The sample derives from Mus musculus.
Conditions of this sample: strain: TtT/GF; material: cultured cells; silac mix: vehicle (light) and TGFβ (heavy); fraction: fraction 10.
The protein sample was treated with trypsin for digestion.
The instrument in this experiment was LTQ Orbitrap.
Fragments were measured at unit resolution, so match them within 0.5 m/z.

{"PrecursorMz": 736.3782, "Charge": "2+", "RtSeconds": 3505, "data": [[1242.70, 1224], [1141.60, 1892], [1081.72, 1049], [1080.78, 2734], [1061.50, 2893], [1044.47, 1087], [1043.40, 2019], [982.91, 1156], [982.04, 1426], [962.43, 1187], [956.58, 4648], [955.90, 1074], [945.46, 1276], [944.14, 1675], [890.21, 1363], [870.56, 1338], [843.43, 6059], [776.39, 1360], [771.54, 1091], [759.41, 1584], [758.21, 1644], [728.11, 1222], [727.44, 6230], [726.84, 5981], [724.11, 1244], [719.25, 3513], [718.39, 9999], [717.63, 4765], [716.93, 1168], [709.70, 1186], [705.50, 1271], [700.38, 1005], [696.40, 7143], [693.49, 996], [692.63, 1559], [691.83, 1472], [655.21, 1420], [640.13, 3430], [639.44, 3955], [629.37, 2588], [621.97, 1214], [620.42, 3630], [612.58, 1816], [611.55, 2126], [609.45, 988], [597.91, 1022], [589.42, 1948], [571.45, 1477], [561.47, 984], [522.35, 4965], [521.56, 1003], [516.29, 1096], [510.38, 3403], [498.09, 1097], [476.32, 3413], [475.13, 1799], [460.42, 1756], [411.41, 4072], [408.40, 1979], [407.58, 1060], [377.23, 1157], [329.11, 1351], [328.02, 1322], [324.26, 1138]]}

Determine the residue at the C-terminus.
Lysine [K].

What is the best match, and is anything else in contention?
DNTGQIFSVVSNGK(+6), probability 0.99

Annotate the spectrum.
y3	324.26
y4	411.41
y5	510.38
y6	609.45
y7	696.40
y8	843.43
y9	956.58
y11	1141.60
y11^2	571.45
y12	1242.70
y12^2	621.97
b5	516.29
b6	629.37
b7	776.39
b9	962.43
b10	1061.50
b5-18	498.09
b9-17	945.46
precursor-18^2	727.44

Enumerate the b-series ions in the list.
b5, b6, b7, b9 and b10.